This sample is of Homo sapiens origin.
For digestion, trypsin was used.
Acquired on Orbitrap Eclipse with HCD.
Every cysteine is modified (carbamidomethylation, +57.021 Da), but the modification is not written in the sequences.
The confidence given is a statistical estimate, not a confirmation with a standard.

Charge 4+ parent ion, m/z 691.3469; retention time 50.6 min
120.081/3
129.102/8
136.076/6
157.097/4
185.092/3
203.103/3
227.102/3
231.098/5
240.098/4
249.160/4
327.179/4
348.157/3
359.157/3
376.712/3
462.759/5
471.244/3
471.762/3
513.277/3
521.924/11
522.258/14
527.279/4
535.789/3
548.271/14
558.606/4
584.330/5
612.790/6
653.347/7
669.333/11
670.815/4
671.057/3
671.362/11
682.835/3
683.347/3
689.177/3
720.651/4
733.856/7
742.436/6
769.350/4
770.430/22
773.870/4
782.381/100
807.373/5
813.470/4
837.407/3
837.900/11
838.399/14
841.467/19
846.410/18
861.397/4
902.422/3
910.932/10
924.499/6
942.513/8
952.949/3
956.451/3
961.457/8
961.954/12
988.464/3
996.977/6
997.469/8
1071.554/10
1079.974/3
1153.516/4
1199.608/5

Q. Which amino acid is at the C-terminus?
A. R (arginine).

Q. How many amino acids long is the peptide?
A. 24 residues.

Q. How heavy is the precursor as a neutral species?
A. 2761.358 Da, which is the difference m/z − 1.00728 multiplied by 4.

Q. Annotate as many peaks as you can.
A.
m/z 548.271: y10++
m/z 612.790: y11++ +E
m/z 669.333: y12++ +L
m/z 733.856: y13++ +E
m/z 782.381: y14++ +P
m/z 521.924: y14+++
m/z 846.410: y15++ +Q
m/z 910.932: y16++ +E
m/z 961.457: y17++ +T
m/z 996.977: y18++ +A
m/z 471.244: b3 +RWQ
m/z 584.330: b4 +L
m/z 671.362: b5 +S
m/z 770.430: b6 +V
m/z 841.467: b7 +A
m/z 942.513: b8 +T
m/z 471.762: b8++
m/z 1071.554: b9 +E
m/z 1199.608: b10 +Q
m/z 773.870: y14-NH3++
m/z 837.407: y15-H2O++
m/z 837.900: y15-NH3++
m/z 902.422: y16-NH3++
m/z 952.949: y17-NH3++
m/z 988.464: y18-NH3++
m/z 653.347: b5-H2O
m/z 327.179: b5-H2O++
m/z 376.712: b6-H2O++
m/z 924.499: b8-H2O
m/z 462.759: b8-H2O++
m/z 527.279: b9-H2O++
m/z 742.436: a6
m/z 813.470: a7
m/z 203.103: int TE-CO
m/z 227.102: int PE
m/z 231.098: int TE
m/z 359.157: int TEQ
m/z 120.081: imm. F
m/z 136.076: imm. Y
m/z 522.258: y14+++ M+1
m/z 838.399: y15-NH3++ M+1
m/z 961.954: y17++ M+1

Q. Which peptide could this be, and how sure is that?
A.
- RWQLSVATEQPELEGPREGYGGFR | 0.99

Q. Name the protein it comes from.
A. Nucleolar RNA helicase 2 (DDX21, Q9NR30), residues 702 to 725.

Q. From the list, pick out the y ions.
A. y10, y11, y12, y13, y14, y15, y16, y17 and y18.

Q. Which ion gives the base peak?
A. Peak at m/z 782.381, assigned y14++: the last 14 residues (PELEGPREGYGGFR), charge 2+.

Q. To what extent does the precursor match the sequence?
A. A theoretical m/z of 691.3466 puts the error at +0.5 ppm.